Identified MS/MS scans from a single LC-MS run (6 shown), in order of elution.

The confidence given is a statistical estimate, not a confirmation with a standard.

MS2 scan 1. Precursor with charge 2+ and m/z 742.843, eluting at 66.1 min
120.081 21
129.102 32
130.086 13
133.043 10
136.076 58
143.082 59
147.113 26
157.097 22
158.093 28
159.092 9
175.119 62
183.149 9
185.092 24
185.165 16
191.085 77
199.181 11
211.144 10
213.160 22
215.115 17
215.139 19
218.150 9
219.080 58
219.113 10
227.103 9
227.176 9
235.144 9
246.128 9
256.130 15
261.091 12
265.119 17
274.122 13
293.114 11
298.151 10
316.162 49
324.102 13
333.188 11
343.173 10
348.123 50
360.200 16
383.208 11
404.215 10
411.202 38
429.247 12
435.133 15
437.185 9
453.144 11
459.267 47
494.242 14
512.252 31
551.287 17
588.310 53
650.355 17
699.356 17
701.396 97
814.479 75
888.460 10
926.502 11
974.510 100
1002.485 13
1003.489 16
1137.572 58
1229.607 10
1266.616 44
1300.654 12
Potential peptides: {"SMEYC(+57.02)IIEVNAR": 0.90}
Formula: C62H101N17O21S2
Assignments: y(1) 175.119 | y(3) 360.200 | y(4) 459.267 | y(5) 588.310 | y(6) 701.396 | y(7) 814.479 | y(8) 974.510 | y(9) 1137.572 | y(10) 1266.616 | b(2) 219.080 | b(3) 348.123 | y(1)-NH3 158.093 | y(3)-NH3 343.173 | a(2) 191.085 | int. II-CO 199.181 | int. II 227.176 | int. C(+57.02)I-CO 246.128 | int. ME 261.091 | int. EY-CO 265.119 | int. C(+57.02)I 274.122 | int. EY 293.114 | int. YC(+57.02) 324.102 | int. EYC(+57.02)-H2O 435.133 | int. YC(+57.02)I 437.185 | int. EYC(+57.02) 453.144 | C(cam) immonium 133.043 | Y immonium 136.076

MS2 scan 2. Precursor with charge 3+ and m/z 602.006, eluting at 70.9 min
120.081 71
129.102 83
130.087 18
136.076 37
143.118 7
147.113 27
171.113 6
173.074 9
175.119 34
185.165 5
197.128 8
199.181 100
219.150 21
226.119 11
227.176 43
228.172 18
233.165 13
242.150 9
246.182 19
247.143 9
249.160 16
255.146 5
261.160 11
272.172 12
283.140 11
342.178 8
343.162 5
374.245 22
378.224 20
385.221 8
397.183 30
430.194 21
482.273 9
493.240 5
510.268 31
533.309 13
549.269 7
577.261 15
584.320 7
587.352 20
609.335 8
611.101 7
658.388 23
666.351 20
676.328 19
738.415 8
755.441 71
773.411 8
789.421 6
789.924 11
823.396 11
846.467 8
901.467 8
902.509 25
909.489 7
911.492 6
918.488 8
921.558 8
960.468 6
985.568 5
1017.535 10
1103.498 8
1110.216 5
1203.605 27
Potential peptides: {"ILFVKGEDFPANNIVK": 0.99}
Formula: C85H134N20O23
Assignments: y(1) 147.113 | y(2) 246.182 | y(5) 587.352 | y(6) 658.388 | y(7) 755.441 | y(7) 2+ 378.224 | y(9) 1017.535 | y(11) 1203.605 | y(14) 2+ 789.421 | b(2) 227.176 | b(3) 374.245 | b(8) 902.509 | b(11) 2+ 609.335 | b(12) 2+ 666.351 | y(1)-H2O 129.102 | y(1)-NH3 130.087 | y(2)-H2O 228.172 | y(7)-NH3 738.415 | a(2) 199.181 | int. FV-CO 219.150 | int. LF-CO 233.165 | int. FV 247.143 | int. LF 261.160 | int. PAN 283.140 | int. NNI 342.178 | int. PANN 397.183 | int. KGED 430.194 | int. PANNI 510.268 | F immonium 120.081

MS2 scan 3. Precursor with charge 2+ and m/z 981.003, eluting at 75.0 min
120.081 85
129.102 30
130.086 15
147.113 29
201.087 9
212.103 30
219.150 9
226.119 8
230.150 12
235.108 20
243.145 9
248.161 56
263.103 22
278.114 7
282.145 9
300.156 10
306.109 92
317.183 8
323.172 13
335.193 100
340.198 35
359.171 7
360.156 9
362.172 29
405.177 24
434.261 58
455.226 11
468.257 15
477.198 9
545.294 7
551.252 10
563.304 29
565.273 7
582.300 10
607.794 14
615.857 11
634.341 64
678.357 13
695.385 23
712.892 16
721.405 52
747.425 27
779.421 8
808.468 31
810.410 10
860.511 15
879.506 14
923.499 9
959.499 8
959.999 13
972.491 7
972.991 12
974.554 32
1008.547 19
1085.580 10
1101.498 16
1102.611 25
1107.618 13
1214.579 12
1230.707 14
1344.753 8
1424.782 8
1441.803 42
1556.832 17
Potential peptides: {"(+43.01)-DFVDPNKQNLIAEVSTK": 0.99}
Formula: C85H137N23O30
Assignments: y(1) 147.113 | y(2) 248.161 | y(3) 335.193 | y(4) 434.261 | y(5) 563.304 | y(6) 634.341 | y(7) 747.425 | y(8) 860.511 | y(9) 974.554 | y(10) 1102.611 | y(11) 1230.707 | y(11) 2+ 615.857 | y(12) 1344.753 | y(13) 1441.803 | y(13) 2+ 721.405 | y(14) 1556.832 | b(2) 306.109 | b(3) 405.177 | b(9) 1101.498 | b(9) 2+ 551.252 | b(10) 1214.579 | b(10) 2+ 607.794 | y(1)-H2O 129.102 | y(1)-NH3 130.086 | y(2)-H2O 230.150 | y(3)-H2O 317.183 | y(5)-H2O 545.294 | y(10)-NH3 1085.580 | y(13)-NH3 1424.782 | y(13)-NH3 2+ 712.892 | a(2) 278.114 | p-NH3 2+ 972.491 | int. AE 201.087 | int. PN 212.103 | int. NK 243.145 | int. AEV-H2O 282.145 | int. AEV 300.156 | int. PNK 340.198 | int. FVD 362.172 | int. DPNK 455.226 | int. PNKQ 468.257 | int. PNKQN 582.300 | int. PNKQNL 695.385 | F immonium 120.081 | p-NH3 2+ M+1 972.991

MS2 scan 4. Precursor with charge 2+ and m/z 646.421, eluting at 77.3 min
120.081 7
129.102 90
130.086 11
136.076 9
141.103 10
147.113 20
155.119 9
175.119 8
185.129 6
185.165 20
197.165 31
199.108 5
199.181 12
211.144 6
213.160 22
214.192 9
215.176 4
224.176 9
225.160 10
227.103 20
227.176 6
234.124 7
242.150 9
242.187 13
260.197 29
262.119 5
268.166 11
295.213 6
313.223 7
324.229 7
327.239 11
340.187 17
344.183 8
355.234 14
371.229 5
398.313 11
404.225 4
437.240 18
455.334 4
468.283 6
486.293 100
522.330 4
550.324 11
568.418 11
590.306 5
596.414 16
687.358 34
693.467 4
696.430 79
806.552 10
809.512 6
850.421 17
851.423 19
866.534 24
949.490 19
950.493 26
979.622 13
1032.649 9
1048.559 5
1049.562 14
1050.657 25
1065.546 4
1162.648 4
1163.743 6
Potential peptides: {"KIALGIPLPEIK": 0.99}
Formula: C62H110N14O15
Assignments: y(1) 147.113 | y(2) 260.197 | y(4) 486.293 | y(6) 696.430 | y(7) 809.512 | y(8) 866.534 | y(9) 979.622 | y(10) 1050.657 | y(11) 1163.743 | b(2) 242.187 | b(3) 313.223 | b(6) 596.414 | b(7) 693.467 | b(8) 806.552 | b(10) 1032.649 | y(1)-H2O 129.102 | y(1)-NH3 130.086 | y(3)-H2O 371.229 | y(4)-H2O 468.283 | b(2)-H2O 224.176 | b(2)-NH3 225.160 | b(3)-H2O 295.213 | a(2) 214.192 | a(6) 568.418 | int. IA 185.129 | int. PE-CO 199.108 | int. IP 211.144 | int. PE 227.103 | int. ALG 242.150 | int. GIP 268.166 | int. IPL 324.229 | int. LPE 340.187 | int. IALG 355.234 | int. PLPE 437.240 | int. PLPEI 550.324

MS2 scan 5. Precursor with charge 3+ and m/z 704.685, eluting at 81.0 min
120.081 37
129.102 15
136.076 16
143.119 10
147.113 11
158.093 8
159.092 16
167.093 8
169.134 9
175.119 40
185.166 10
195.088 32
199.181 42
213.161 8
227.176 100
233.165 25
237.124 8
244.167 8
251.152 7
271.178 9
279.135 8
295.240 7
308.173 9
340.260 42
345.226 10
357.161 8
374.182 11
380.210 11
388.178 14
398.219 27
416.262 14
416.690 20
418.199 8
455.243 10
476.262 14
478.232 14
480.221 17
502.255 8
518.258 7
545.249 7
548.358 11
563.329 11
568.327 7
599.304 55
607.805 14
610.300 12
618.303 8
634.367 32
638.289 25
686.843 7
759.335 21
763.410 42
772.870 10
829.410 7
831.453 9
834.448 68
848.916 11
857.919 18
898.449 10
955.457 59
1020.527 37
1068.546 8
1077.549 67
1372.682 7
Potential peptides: {"FLHGLGDTGHGWAEAFAGIR": 0.99}
Formula: C97H138N28O26
Assignments: y(1) 175.119 | y(3) 345.226 | y(4) 416.262 | y(5) 563.329 | y(6) 634.367 | y(7) 763.410 | y(8) 834.448 | y(9) 1020.527 | y(10) 1077.549 | y(11) 2+ 607.805 | y(13) 1372.682 | y(13) 2+ 686.843 | y(15) 2+ 772.870 | y(16) 2+ 829.410 | y(17) 2+ 857.919 | b(3) 398.219 | b(4) 455.243 | b(5) 568.327 | b(9) 898.449 | b(10) 2+ 518.258 | y(1)-NH3 158.093 | y(2)-NH3 271.178 | y(9)-NH3 2+ 502.255 | y(17)-H2O 2+ 848.916 | b(3)-H2O 380.210 | a(2) 233.165 | int. HG-CO 167.093 | int. HG 195.088 | int. LH 251.152 | int. LHG 308.173 | F immonium 120.081 | W immonium 159.092

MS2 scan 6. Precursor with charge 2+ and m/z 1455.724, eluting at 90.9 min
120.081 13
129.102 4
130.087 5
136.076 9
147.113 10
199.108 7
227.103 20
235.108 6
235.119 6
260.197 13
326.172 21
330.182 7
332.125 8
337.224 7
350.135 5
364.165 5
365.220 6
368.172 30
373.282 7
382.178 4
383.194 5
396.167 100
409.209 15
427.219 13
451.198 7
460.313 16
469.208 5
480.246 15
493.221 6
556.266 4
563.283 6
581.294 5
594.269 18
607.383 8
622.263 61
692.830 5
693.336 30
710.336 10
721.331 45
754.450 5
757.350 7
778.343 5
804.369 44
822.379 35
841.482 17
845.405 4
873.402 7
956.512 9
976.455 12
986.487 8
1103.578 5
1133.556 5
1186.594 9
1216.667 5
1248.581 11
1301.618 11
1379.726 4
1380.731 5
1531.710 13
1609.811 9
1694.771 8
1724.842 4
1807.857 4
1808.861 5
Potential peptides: {"(-17.03)-QFHPEVTPGPIDTEYLFDSFFSLIK": 0.99}
Formula: C140H196N28O40
Assignments: y(1) 147.113 | y(2) 260.197 | y(3) 373.282 | y(4) 460.313 | y(5) 607.383 | y(6) 754.450 | y(7) 841.482 | y(8) 956.512 | y(9) 1103.578 | y(10) 1216.667 | y(11) 1379.726 | y(13) 1609.811 | y(14) 1724.842 | b(3) 396.167 | b(4) 493.221 | b(5) 622.263 | b(6) 721.331 | b(7) 822.379 | b(9) 976.455 | b(11) 1186.594 | b(12) 1301.618 | b(14) 1531.710 | b(15) 1694.771 | b(16) 1807.857 | y(1)-H2O 129.102 | y(1)-NH3 130.087 | b(7)-H2O 804.369 | b(13)-H2O 2+ 692.830 | b(14)-H2O 2+ 757.350 | a(3) 368.172 | a(5) 594.269 | a(6) 693.336 | int. TP 199.108 | int. PE 227.103 | int. SF 235.108 | int. HP 235.119 | int. PEV 326.172 | int. FDS-H2O 332.125 | int. FDS 350.135 | int. SFF-H2O 364.165 | int. PGPI 365.220 | int. SFF 382.178 | int. GPID 383.194 | int. PEVT 427.219 | int. SFFS 469.208 | int. PGPID 480.246 | int. PIDTE 556.266 | int. PEVTPG 581.294 | F immonium 120.081 | Y immonium 136.076 | y(11) M+1 1380.731 | b(16) M+1 1808.861

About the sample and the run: Source species: Homo sapiens. The sample: clinical group: histologically normal; time: fetal; material: liver; extract: basic reversed-phase peptide fractionation; method: basic reversed-phase fractionation, LTQ Orbitrap Elite; fraction: 03. Method used for fragmentation: HCD.